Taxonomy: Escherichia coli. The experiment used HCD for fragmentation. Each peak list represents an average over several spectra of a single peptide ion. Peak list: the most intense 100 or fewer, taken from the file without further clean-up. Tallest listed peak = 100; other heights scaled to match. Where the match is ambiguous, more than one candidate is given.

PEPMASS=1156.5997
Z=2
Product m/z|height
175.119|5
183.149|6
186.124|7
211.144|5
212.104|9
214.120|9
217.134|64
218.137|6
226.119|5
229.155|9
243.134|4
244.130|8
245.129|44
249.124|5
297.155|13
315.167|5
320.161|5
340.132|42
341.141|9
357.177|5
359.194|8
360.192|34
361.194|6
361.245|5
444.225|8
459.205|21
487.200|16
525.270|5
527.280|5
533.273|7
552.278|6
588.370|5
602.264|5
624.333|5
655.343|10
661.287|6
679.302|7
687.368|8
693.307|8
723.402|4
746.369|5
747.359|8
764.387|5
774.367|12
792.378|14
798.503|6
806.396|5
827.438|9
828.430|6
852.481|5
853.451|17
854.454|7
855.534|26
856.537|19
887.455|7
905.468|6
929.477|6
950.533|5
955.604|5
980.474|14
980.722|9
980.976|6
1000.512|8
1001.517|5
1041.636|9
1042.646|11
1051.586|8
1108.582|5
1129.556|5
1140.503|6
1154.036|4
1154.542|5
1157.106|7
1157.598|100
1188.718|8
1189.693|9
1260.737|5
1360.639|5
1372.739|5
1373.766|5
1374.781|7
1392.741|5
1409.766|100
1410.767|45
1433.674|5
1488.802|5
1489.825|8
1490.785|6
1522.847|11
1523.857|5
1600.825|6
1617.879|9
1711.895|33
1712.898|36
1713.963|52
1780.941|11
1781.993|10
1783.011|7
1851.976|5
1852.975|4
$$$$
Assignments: {"361.245": "y3 +TIK", "588.370": "y5 +NL", "798.503": "y7 +PI", "855.534": "y8 +G", "1041.636": "y10 +SV", "1188.718": "y11 +F", "1488.802": "y14 +DNA", "214.120": "b2 +NV", "315.167": "b3 +T", "533.273": "b5 +FA", "297.155": "b3-H2O", "444.225": "b4-H2O", "679.302": "b6-NH3", "806.396": "b7-H2O", "186.124": "a2", "856.537": "y8 iso1", "1042.646": "y10 iso1", "1489.825": "y14 iso1"}
Likeliest peptide: NVTFAYQDNAFSVGPINLTIK
Confidence: 0.90
Next best: none found
PTMs: none
Chemical formula: C106H162N26O32
Intensity explained: 13%
Protein: ABC transporter ATP-binding/permease protein YojI (yojI, P33941)
Location: 327-347
Species: Escherichia coli